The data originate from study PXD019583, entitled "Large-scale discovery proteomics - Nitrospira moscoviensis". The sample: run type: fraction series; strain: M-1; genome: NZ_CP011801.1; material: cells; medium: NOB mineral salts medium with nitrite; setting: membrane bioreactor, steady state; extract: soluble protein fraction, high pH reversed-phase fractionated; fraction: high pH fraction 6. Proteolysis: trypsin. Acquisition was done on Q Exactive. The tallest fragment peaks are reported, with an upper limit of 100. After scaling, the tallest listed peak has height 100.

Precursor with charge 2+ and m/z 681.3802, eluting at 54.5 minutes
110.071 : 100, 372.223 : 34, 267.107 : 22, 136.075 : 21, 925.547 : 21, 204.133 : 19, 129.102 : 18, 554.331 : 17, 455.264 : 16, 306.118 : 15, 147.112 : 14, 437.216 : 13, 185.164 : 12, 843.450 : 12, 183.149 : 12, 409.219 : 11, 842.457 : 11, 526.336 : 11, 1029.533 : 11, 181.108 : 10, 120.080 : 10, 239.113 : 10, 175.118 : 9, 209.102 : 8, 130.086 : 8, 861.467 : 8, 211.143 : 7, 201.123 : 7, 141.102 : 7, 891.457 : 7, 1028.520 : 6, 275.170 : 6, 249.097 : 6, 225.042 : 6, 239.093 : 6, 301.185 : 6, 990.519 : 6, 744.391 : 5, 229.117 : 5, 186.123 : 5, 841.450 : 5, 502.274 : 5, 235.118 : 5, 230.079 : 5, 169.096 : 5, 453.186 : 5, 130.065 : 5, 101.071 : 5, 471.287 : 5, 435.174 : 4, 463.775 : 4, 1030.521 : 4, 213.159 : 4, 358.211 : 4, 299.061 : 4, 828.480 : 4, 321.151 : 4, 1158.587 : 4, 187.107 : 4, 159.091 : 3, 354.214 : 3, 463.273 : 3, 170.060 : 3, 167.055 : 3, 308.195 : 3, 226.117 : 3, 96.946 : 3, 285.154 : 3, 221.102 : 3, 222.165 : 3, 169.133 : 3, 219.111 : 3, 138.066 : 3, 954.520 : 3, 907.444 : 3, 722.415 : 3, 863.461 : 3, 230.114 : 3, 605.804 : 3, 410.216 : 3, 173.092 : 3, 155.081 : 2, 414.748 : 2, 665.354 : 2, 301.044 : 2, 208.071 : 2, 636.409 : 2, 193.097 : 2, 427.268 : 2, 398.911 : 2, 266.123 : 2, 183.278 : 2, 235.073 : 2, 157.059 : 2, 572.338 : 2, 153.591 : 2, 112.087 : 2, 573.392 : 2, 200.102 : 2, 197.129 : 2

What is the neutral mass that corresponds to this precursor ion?
Mass (neutral) 1360.746 Da, computed as (m/z − 1.00728) × 2.

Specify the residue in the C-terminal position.
The residue is lysine (K).

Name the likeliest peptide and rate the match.
DIAHPPLFVPAGK - almost certain

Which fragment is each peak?
110.071 imm(H), 120.080 imm(F), 129.102 y1-H2O, 130.086 y1-NH3, 147.112 y1, 186.123 y2-H2O, 187.107 y2-NH3, 201.123 a2, 204.133 y2, 226.117 int. PAG, 229.117 b2, 275.170 y3, 308.195 int. PPL, 354.214 y4-H2O, 358.211 int. PLF, 372.223 y4, 409.219 a4, 414.748 y8^2+, 437.216 b4, 455.264 int. PPLF, 463.273 y9^2+, 471.287 y5, 554.331 int. PPLFV, 744.391 b7, 828.480 y8, 891.457 b8, 925.547 y9, 990.519 b9

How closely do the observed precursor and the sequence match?
The computed m/z is 681.3824; the error is therefore -3.3 ppm.

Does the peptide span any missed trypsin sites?
Zero.

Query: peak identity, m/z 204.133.
You are looking at y2 at m/z 204.133, which corresponds to the last 2 residues (GK), charge 1+.

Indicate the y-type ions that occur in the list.
y1, y2, y3, y4, y5, y8 and y9.